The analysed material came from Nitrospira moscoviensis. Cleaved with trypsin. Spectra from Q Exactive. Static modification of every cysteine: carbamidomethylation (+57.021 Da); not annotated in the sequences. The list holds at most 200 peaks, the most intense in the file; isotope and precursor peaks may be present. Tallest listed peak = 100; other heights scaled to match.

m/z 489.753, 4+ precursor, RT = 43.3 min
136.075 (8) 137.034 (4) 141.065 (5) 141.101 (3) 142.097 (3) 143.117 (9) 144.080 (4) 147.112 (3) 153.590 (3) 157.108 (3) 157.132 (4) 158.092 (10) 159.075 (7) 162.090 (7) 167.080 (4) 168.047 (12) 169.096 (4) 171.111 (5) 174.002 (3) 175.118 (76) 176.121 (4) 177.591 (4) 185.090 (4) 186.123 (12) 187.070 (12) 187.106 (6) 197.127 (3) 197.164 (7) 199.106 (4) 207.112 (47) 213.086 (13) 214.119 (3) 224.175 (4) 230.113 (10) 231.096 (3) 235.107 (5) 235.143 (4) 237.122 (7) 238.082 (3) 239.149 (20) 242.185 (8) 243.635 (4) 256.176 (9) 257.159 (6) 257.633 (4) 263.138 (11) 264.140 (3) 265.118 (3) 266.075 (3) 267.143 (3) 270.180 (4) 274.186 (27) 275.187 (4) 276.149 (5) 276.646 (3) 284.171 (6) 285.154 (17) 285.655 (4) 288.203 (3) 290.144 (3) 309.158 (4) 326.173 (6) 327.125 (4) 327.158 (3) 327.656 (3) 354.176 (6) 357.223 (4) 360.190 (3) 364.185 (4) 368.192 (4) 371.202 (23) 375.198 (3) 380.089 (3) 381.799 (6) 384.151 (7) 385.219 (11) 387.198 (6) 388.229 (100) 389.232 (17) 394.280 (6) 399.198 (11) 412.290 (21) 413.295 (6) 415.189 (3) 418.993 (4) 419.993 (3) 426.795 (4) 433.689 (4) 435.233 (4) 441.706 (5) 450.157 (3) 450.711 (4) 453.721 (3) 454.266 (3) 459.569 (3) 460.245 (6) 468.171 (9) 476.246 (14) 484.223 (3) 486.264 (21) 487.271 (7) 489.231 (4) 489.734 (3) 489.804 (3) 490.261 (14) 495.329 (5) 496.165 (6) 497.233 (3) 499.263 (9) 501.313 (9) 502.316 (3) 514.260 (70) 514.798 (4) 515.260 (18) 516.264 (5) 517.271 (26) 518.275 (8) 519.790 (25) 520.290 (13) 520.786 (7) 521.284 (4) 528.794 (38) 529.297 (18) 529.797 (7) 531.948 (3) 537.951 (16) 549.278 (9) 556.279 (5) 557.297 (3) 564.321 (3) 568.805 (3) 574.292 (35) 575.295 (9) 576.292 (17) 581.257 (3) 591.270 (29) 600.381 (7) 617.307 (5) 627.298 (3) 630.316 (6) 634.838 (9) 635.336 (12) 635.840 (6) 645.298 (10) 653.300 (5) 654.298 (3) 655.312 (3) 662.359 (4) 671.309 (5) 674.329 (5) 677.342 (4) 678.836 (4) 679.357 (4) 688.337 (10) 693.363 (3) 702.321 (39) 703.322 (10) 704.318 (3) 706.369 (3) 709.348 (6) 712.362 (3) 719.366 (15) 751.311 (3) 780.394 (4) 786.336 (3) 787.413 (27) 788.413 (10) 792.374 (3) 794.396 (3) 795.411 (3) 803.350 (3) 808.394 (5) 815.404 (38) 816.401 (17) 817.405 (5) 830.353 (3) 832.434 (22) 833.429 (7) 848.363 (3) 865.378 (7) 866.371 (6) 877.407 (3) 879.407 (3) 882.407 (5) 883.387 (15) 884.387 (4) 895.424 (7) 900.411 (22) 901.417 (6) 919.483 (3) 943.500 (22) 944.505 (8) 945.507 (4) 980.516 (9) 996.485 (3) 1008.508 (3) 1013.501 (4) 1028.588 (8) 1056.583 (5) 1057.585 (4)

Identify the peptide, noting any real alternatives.
VREEMGIKLPDNGENVR 99%

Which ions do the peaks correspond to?
- 143.117: internal GI-CO
- 157.108: y1-H2O+
- 158.092: y1-NH3+
- 159.075: internal GE-CO
- 171.111: internal GI
- 175.118: y1+
- 176.121: y1+ 13C
- 185.090: internal PD-CO
- 186.123: internal NV-CO
- 187.070: internal GE
- 213.086: internal PD
- 214.119: internal NV
- 239.149: b2-NH3+
- 242.185: internal IK
- 256.176: b2+
- 257.159: y2-NH3+
- 257.633: b4++
- 274.186: y2+
- 275.187: y2+ 13C
- 357.223: a3+
- 368.192: b3-NH3+
- 371.202: y3-NH3+
- 384.151: internal PDNG
- 385.219: b3+
- 388.229: y3+
- 389.232: y3+ 13C
- 399.198: b7-H2O++
- 412.290: internal GIKL
- 413.295: internal GIKL 13C
- 415.189: internal REE
- 441.706: y8-H2O++
- 450.711: y8++
- 454.266: internal KLPD
- 486.264: a4+
- 487.271: a4+ 13C
- 497.233: b4-NH3+
- 499.263: y4-H2O+
- 514.260: b4+
- 515.260: b4+ 13C
- 516.264: b4+ 13C2
- 517.271: y4+
- 518.275: y4+ 13C
- 519.790: b9-H2O++
- 520.290: b9-H2O++ 13C
- 528.794: b9++
- 529.297: b9++ 13C
- 529.797: b9++ 13C2
- 556.279: y5-H2O+
- 568.805: b10-NH3++
- 574.292: y5+
- 575.295: y5+ 13C
- 617.307: a5+
- 634.838: b11++
- 635.336: b11++ 13C
- 635.840: b11++ 13C2
- 645.298: b5+
- 671.309: y6-NH3+
- 674.329: a6+
- 688.337: y6+
- 702.321: b6+
- 703.322: b6+ 13C
- 786.336: y7-NH3+
- 787.413: a7+
- 788.413: a7+ 13C
- 815.404: b7+
- 816.401: b7+ 13C
- 817.405: b7+ 13C2
- 882.407: y8-H2O+
- 883.387: y8-NH3+
- 884.387: y8-NH3+ 13C
- 900.411: y8+
- 901.417: y8+ 13C
- 943.500: b8+
- 944.505: b8+ 13C
- 945.507: b8+ 13C2
- 1013.501: y9+
- 1028.588: a9+
- 1056.583: b9+
- 1057.585: b9+ 13C

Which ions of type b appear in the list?
b2, b3, b4, b5, b6, b7, b8, b9 and b11.

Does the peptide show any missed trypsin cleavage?
Count: 2. Location: after R2 and K8.

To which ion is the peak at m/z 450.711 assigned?
m/z 450.711 = y8++; the last 8 residues (PDNGENVR), charge 2+.